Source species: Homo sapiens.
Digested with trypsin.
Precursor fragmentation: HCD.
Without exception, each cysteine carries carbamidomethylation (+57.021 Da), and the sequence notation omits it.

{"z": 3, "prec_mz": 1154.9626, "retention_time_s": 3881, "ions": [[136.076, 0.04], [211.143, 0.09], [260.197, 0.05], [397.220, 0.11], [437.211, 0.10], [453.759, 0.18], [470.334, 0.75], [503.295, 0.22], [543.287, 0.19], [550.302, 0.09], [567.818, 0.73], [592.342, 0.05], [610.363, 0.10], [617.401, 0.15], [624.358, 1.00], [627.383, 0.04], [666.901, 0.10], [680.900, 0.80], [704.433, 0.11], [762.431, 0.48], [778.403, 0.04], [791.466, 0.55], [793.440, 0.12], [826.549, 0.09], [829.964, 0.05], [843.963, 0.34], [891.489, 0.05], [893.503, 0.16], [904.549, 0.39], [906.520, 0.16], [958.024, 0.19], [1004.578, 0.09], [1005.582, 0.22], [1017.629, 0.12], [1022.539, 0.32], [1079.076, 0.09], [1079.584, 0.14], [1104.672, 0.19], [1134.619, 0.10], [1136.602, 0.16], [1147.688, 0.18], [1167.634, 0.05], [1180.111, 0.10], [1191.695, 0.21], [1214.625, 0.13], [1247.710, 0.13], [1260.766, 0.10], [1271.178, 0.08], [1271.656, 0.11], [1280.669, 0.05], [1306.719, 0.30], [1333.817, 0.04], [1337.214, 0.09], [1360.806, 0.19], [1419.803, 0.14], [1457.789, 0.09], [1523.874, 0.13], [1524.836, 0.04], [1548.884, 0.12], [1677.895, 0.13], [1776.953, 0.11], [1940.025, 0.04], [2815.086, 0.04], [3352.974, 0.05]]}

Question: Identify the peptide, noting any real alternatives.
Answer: LSRADIHLVELLYYVEELDSSLISSFPLLK 99%

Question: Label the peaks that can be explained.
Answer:
y2: 260.197
y4: 470.334
y5: 617.401
y6: 704.433
y7: 791.466
y8: 904.549
y9: 1017.629
y10: 1104.672
y11: 1191.695
y12: 1306.719
y13: 1419.803
y15: 1677.895
y16: 1776.953
y17: 1940.025
b5: 543.287
b7: 793.440
b7++: 397.220
b8: 906.520
b8++: 453.759
b9: 1005.582
b9++: 503.295
b10: 1134.619
b10++: 567.818
b11: 1247.710
b11++: 624.358
b12: 1360.806
b12++: 680.900
b13: 1523.874
b13++: 762.431
b14++: 843.963
b15++: 893.503
b16++: 958.024
b17++: 1022.539
b18++: 1079.076
b19++: 1136.602
b20++: 1180.111
b21-H2O++: 1214.625
b22-H2O++: 1271.178
b22-NH3++: 1271.656
PL internal: 211.143
ADIH internal: 437.211
imm. Y: 136.076
b18++ isotope: 1079.584

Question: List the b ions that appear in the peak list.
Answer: b5, b7, b8, b9, b10, b11, b12, b13, b14, b15, b16, b17, b18, b19 and b20.

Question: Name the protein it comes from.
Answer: Glutathione S-transferase A1 (GSTA1, P08263), residues 153 to 182 (not unique: other genes encoding it, 1).

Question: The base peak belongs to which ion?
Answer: It is b11++ at m/z 624.358: the first 11 residues (LSRADIHLVEL), charge 2+.

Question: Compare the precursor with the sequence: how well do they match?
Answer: The calculated m/z equals 1154.9639; accordingly, the error equals -1.1 ppm.